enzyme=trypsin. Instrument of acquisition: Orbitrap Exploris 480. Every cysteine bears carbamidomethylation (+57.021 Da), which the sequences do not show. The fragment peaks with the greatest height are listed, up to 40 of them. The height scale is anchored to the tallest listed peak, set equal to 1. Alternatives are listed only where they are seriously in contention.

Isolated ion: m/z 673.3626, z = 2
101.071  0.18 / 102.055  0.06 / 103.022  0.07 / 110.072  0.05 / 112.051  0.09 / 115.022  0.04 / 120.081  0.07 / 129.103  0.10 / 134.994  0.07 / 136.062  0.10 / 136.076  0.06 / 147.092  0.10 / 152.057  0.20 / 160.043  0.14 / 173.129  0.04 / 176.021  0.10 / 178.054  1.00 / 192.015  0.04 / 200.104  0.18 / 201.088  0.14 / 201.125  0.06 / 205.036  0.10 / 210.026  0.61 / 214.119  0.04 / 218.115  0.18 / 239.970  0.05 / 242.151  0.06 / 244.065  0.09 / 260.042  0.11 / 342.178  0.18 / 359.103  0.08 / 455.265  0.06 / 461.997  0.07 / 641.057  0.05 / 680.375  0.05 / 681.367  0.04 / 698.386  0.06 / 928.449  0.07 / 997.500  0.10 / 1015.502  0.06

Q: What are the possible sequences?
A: VNQIGSVTESLQA (prob. 99%)

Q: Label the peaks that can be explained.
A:
m/z 218.115: y2 +QA
m/z 214.119: b2 +VN
m/z 342.178: b3 +Q
m/z 455.265: b4 +I
m/z 698.386: b7 +GSV
m/z 1015.502: b10 +TES
m/z 200.104: y2-H2O
m/z 201.088: y2-NH3
m/z 680.375: b7-H2O
m/z 997.500: b10-H2O
m/z 101.071: immonium Q
m/z 102.055: immonium E